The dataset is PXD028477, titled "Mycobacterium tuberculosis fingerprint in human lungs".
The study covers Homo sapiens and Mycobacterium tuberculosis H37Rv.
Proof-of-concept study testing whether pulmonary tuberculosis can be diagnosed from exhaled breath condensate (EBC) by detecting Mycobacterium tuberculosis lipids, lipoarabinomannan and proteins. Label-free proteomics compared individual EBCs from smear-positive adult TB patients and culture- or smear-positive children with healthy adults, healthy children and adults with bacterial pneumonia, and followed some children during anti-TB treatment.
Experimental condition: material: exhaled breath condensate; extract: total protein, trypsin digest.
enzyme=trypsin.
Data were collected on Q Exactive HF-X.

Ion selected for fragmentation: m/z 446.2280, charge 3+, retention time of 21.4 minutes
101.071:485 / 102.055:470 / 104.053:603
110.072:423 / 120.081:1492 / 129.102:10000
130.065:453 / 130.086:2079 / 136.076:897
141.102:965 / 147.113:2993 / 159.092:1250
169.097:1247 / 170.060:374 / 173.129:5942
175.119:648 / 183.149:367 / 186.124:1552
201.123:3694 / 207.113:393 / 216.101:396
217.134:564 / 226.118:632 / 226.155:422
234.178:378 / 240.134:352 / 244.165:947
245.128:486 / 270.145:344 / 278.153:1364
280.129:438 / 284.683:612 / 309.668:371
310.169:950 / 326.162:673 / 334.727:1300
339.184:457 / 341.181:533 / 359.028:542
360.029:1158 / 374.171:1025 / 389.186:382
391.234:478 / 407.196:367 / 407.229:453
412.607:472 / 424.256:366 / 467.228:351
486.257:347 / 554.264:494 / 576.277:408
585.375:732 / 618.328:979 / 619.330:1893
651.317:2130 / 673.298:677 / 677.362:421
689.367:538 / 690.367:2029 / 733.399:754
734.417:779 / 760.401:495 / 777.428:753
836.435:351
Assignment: GKWEK[Carbamidomethyl]PFEMK
Probability correct: 85%
Lower-ranked matches: something unlisted (prob. 15%)
Mods: carbamidomethylation on K5; Molecular formula: C62H93N15O16S; Calculated monoisotopic mass: 1335.6645 Da; Precursor mass error: -1.8 ppm; Backbone bonds with an ion: 7 of 9; Protein: Alpha-1-antiproteinase (SERPINA1, P34955); Residues: 214-223; Protein's organism: Bos taurus; Measured neutral mass: 1335.662 Da
Fragment ions:
101.071:485 (?) / 102.055:470 (imm(E)) / 104.053:603 (imm(M))
110.072:423 (?) / 120.081:1492 (imm(F)) / 129.102:10000 (y(1)-H2O)
130.065:453 (?) / 130.086:2079 (y(1)-NH3) / 136.076:897 (?)
141.102:965 (?) / 147.113:2993 (y(1)) / 159.092:1250 (imm(W))
169.097:1247 (b(2)-NH3) / 170.060:374 (?) / 173.129:5942 (?)
175.119:648 (?) / 183.149:367 (?) / 186.124:1552 (b(2))
201.123:3694 (?) / 207.113:393 (?) / 216.101:396 (?)
217.134:564 (?) / 226.118:632 (?) / 226.155:422 (?)
234.178:378 (?) / 240.134:352 (?) / 244.165:947 (?)
245.128:486 (?) / 270.145:344 (?) / 278.153:1364 (y(2))
280.129:438 (?) / 284.683:612 (?) / 309.668:371 (?)
310.169:950 (?) / 326.162:673 (y(5)++) / 334.727:1300 (?)
339.184:457 (?) / 341.181:533 (?) / 359.028:542 (?)
360.029:1158 (?) / 374.171:1025 (int. PFE) / 389.186:382 (y(3)-H2O)
391.234:478 (?) / 407.196:367 (y(3)) / 407.229:453 (?)
412.607:472 (?) / 424.256:366 (?) / 467.228:351 (?)
486.257:347 (?) / 554.264:494 (y(4)) / 576.277:408 (y(8)++)
585.375:732 (?) / 618.328:979 (?) / 619.330:1893 (?)
651.317:2130 (y(5)) / 673.298:677 (?) / 677.362:421 (?)
689.367:538 (?) / 690.367:2029 (?) / 733.399:754 (?)
734.417:779 (?) / 760.401:495 (?) / 777.428:753 (?)
836.435:351 (y(6))